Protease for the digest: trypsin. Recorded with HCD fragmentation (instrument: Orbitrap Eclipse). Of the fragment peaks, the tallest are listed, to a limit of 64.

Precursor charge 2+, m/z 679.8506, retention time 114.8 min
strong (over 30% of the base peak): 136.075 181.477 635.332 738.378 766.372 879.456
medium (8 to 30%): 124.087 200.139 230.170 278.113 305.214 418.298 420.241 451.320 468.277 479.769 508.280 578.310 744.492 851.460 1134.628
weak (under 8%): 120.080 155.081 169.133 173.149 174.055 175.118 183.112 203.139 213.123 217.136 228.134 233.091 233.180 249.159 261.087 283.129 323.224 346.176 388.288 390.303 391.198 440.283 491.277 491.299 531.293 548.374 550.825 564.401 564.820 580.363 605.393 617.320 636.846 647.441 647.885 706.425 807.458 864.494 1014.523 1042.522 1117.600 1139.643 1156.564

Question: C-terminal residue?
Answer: A, alanine.

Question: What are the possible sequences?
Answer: (tmtpro)-DASGMLYNLA
Assignment confidence: very strong
Also possible: none close

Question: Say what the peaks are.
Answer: 136.075 is Y immonium, 200.139 is internal-NL-CO, 203.139 is y2+, 228.134 is internal-NL, 278.113 is internal-YN, 305.214 is intact tag, 391.198 is internal-LYN, 420.241 is b1+, 491.277 is b2+, 578.310 is b3+, 617.320 is b4-H2O+, 635.332 is b4+, 738.378 is a5+, 766.372 is b5+, 851.460 is a6+, 879.456 is b6+, 1014.523 is a7+, 1042.522 is b7+, 1156.564 is b8+

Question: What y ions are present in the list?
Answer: y2.